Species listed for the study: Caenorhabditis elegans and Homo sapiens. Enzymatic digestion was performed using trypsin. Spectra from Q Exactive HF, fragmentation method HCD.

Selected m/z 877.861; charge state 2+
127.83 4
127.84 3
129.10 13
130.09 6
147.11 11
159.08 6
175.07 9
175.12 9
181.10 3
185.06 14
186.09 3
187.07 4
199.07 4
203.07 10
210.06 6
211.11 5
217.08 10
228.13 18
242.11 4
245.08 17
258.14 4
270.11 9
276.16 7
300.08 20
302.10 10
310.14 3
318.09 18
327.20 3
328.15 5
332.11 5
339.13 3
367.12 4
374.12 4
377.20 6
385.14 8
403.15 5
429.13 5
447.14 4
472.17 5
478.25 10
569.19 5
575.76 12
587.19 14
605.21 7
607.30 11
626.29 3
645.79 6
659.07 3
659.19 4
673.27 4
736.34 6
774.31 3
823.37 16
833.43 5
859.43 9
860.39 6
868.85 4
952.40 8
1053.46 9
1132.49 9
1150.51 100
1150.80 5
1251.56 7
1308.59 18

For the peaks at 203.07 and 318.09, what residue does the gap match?
Subtraction gives 115.02, which matches the residue mass of aspartate (D) (115.03).

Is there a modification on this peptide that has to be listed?
No, there is none to report.

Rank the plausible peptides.
1) DSDEGTPTESEETTEK: firm, 99%

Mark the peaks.
1150.51 -> y10; 300.08 -> b3-H2O; 1308.59 -> y12; 318.09 -> b3; 245.08 -> internal DE; 823.37 -> y7; 587.19 -> b6-H2O; 185.06 -> b2-H2O; 129.10 -> y1-H2O; 575.76 -> y10++; 607.30 -> y5; 147.11 -> y1; 217.08 -> internal ES; 478.25 -> y4; 203.07 -> b2; 302.10 -> internal DEG; 1053.46 -> y9; 1132.49 -> y10-H2O; 175.07 -> a2; 952.40 -> y8; 605.21 -> b6; 1251.56 -> y11; 276.16 -> y2; 377.20 -> y3; 159.08 -> internal GT; 736.34 -> y6; 645.79 -> y12-H2O++; 130.09 -> y1-NH3; 332.11 -> internal SDE; 403.15 -> internal DEGT; 328.15 -> internal PTE; 429.13 -> b4-H2O; 868.85 -> precursor-H2O++; 258.14 -> y2-H2O; 673.27 -> internal PTESEE; 187.07 -> internal EG; 447.14 -> b4; 199.07 -> internal ES-H2O; 626.29 -> y11++; 310.14 -> internal PTE-H2O

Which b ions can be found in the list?
b2, b3, b4 and b6.

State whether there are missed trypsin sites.
The peptide contains none.